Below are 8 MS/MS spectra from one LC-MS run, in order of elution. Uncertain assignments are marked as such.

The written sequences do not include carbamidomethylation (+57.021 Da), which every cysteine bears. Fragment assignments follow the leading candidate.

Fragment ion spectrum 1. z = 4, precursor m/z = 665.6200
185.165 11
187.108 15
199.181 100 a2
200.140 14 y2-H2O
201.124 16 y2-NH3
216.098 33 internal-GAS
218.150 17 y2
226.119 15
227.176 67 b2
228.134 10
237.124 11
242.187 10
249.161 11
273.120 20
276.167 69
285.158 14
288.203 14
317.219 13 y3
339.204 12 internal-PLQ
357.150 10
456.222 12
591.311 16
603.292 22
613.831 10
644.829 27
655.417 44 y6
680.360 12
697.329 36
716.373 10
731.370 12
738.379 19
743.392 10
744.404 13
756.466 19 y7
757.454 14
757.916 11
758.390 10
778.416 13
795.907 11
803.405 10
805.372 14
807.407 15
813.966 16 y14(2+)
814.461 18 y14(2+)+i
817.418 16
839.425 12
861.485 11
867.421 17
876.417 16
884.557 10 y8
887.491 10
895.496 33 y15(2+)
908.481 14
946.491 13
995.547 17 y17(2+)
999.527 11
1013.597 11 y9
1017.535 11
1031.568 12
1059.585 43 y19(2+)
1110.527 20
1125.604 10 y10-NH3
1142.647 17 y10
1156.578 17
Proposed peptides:
- LLVSQ(deam)GASIYIENKEEKTPLQVAK - 70%
- LLVSQGASIYIENKEEKTPLQVAK with an M+1 precursor - 20%
- LLVSQGASIYIEN(deam)KEEKTPLQVAK - 5%

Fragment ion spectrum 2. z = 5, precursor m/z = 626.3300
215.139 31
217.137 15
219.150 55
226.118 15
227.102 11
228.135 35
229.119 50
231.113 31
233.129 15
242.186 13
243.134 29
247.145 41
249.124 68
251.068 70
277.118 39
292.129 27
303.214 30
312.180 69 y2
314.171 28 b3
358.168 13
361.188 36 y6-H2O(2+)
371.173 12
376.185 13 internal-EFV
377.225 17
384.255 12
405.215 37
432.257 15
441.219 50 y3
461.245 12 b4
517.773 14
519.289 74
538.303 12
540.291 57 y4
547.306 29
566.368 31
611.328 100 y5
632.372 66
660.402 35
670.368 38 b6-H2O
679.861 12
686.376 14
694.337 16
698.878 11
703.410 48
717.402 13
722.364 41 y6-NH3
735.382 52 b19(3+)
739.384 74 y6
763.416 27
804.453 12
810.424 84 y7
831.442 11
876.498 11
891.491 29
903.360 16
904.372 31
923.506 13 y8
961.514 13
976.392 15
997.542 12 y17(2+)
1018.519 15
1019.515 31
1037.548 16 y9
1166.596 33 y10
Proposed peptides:
- ALEFVQTESQKDLEITKENLAQAVEHR with an M+1 precursor - 90%
Elemental formula: C135H220N38O47
Calculated monoisotopic mass: 3125.5993 Da
Share of listed intensity explained: 36%

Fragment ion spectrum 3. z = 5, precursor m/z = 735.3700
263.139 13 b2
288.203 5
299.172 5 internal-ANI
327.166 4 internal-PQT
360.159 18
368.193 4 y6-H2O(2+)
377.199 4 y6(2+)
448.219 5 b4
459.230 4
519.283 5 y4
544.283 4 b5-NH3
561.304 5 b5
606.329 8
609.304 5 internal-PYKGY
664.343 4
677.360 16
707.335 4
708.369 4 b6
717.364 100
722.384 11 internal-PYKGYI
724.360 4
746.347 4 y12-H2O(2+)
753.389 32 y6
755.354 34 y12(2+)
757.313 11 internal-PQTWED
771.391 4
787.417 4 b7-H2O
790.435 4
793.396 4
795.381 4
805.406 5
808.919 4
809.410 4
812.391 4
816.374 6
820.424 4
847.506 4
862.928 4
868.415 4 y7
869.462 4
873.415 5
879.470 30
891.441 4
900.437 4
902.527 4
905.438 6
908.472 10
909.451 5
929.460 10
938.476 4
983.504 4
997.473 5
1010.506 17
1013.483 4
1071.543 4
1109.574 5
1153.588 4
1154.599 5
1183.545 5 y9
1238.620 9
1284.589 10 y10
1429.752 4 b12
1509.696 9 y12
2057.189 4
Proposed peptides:
- YVANIFPYKGYIWNYGTLPQTWEDPHEKDK - 90%
Elemental formula: C175H242N40O48
Calculated monoisotopic mass: 3671.7725 Da
Mass error: +11.2 ppm
Share of listed intensity explained: 34%

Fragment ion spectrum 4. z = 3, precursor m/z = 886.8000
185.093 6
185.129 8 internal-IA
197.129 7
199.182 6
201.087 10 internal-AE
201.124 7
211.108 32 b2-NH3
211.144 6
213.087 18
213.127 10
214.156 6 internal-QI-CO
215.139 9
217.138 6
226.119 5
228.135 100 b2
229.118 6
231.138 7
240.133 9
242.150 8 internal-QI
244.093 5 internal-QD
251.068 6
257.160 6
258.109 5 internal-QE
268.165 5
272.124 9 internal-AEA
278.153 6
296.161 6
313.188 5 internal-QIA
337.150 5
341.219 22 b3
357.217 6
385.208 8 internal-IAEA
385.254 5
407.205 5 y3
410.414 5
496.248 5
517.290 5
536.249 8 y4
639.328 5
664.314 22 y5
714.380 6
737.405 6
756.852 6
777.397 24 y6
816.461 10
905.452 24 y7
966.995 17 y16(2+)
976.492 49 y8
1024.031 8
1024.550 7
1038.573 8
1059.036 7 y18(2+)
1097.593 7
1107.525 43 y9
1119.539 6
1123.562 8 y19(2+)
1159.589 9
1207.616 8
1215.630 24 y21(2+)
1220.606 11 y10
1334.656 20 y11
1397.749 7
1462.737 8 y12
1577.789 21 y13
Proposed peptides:
- VQIAEAINLQDKNLMAQLQETMR with an M+1 precursor - 90%
Elemental formula: C112H193N33O37S2
Calculated monoisotopic mass: 2656.3677 Da
Share of listed intensity explained: 67%

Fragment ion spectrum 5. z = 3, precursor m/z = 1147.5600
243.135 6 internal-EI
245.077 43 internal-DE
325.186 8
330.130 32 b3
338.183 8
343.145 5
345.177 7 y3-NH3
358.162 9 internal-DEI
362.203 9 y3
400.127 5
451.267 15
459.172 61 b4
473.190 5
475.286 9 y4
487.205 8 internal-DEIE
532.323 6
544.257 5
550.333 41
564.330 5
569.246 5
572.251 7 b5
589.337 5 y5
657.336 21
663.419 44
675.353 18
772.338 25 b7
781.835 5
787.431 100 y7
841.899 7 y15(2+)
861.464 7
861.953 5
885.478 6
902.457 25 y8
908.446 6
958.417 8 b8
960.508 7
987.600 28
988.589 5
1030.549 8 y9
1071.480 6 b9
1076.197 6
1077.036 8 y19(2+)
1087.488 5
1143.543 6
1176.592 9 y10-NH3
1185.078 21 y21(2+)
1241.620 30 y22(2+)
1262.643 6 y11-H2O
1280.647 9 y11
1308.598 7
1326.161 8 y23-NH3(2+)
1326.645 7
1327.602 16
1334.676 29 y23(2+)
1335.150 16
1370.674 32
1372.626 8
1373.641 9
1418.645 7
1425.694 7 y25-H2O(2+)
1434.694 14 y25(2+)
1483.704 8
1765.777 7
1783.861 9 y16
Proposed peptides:
- DVDEIEAWISEKLQTASDESYKDPTNIQSK with an M+1 precursor - 90%
Elemental formula: C148H231N37O57
Calculated monoisotopic mass: 3438.6315 Da
Share of listed intensity explained: 57%

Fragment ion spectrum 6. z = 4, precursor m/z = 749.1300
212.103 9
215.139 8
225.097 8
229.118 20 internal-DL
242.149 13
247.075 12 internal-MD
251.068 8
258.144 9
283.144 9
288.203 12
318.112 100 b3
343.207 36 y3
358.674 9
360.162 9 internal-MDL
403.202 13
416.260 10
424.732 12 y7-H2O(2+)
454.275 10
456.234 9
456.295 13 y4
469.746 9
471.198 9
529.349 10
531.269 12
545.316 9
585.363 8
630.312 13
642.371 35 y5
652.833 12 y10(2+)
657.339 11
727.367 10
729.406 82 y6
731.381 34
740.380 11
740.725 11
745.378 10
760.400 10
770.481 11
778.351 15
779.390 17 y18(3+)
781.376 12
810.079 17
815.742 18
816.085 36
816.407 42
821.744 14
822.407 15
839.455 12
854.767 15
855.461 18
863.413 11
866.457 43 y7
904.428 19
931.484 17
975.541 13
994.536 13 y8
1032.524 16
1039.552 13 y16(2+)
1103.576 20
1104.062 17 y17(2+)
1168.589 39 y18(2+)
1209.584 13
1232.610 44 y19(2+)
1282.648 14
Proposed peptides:
- AMDLVQEEFLQ(deam)RLDFYQHSWLPAR - 65%
- AMDLVQEEFLQRLDFYQHSWLPAR with an M+1 precursor - 25%
- something unlisted - 10%

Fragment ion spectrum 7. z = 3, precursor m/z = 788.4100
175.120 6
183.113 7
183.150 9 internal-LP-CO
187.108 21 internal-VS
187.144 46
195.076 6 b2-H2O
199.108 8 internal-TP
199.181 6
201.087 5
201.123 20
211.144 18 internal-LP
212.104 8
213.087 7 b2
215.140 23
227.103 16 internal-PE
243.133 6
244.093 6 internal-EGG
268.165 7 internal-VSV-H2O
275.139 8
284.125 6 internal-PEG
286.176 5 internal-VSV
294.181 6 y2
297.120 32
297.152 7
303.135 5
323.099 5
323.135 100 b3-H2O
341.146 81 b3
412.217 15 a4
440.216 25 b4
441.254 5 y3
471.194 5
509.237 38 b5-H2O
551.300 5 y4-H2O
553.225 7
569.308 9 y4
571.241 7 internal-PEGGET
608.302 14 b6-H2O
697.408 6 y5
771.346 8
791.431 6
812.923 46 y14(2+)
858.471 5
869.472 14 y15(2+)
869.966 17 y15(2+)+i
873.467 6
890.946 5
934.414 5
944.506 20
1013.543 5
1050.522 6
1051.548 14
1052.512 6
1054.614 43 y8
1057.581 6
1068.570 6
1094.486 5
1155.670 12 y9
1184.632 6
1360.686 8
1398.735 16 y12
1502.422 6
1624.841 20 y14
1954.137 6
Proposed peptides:
- (pyro)-QTQVSVLPEGGETPLFKQFFK - 90%
Elemental formula: C111H167N25O32
Calculated monoisotopic mass: 2362.2209 Da
Mass error: -5.4 ppm
Share of listed intensity explained: 64%

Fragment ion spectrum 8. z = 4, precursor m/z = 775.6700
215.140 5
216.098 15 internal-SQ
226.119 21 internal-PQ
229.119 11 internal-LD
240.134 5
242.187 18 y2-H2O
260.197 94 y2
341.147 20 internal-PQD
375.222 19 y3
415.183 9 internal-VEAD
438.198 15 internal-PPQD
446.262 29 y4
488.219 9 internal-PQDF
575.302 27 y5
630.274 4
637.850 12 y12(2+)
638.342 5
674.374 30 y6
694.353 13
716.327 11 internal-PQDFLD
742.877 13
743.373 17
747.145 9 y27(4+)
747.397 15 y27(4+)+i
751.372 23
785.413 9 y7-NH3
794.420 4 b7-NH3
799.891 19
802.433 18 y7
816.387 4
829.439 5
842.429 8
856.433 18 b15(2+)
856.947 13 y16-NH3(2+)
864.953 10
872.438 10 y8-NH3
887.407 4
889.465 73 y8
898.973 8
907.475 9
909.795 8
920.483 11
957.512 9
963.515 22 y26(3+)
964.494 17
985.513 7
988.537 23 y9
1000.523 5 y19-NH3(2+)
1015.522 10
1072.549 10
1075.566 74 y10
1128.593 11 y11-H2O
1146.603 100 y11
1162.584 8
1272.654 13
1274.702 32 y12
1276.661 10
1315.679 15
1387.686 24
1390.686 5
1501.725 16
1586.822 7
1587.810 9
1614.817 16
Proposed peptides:
- LPPQDFLDRLSSLDNLKASVSQVEADLK with an M+1 precursor - 90%
Elemental formula: C136H224N36O46
Calculated monoisotopic mass: 3097.6295 Da
Share of listed intensity explained: 69%

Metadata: The sample material stems from Homo sapiens. Biopsies homogenized in sodium deoxycholate buffer, FASP trypsin digestion, ethyl acetate phase inversion cleanup; nanoLC C18 50 cm column, 225 min gradient, Q Exactive Plus positive mode DDA top12, technical triplicates. Recorded for this sample: material: colon mucosa biopsy (sigmoid); clinical group: ulcerative colitis (non-inflamed tissue); method: nanoLC C18, Q Exactive Plus, positive DDA, label-free. The proteins underwent trypsin digestion. The fragmentation method was HCD.